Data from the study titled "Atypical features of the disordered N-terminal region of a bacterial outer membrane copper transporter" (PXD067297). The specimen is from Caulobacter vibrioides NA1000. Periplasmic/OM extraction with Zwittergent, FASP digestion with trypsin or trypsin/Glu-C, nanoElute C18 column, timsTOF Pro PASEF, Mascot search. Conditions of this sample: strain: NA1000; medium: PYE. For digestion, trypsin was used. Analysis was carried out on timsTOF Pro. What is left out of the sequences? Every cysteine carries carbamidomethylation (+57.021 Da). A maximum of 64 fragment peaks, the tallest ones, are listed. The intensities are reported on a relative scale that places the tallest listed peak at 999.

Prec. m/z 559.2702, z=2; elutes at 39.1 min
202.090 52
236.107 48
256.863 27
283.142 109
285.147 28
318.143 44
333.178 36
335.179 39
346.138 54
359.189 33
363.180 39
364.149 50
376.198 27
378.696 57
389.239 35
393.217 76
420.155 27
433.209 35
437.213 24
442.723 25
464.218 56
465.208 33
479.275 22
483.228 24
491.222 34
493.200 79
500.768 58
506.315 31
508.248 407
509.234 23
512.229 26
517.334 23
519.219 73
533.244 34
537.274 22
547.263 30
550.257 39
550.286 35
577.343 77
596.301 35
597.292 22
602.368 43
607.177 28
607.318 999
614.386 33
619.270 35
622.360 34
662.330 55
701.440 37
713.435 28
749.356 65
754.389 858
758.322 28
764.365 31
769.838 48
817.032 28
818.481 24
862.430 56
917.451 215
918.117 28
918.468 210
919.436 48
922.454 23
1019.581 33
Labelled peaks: 393.217: y3+, 508.248: y4+, 607.318: y5+, 754.389: y6+, 917.451: y7+, 364.149: b3+, 376.198: y3-NH3+, 491.222: y4-NH3+, 346.138: b3-H2O+, 493.200: b4-H2O+, 550.257: parent-H2O++, 433.209: int. VDFA, 509.234: int. FVDF
Candidate: EAYFVDFAR
Conf.: very strong
Modified residues: none | Calculated mass: 1116.5240 Da | Bond coverage: 5 of 8 | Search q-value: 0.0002 | From protein: NADH-dependent flavin oxidoreductase (CCNA_03179, A0A0H3CAY7) | Position in protein: 289-297 | Order not shown by the fragments: E1-A2, F7-R9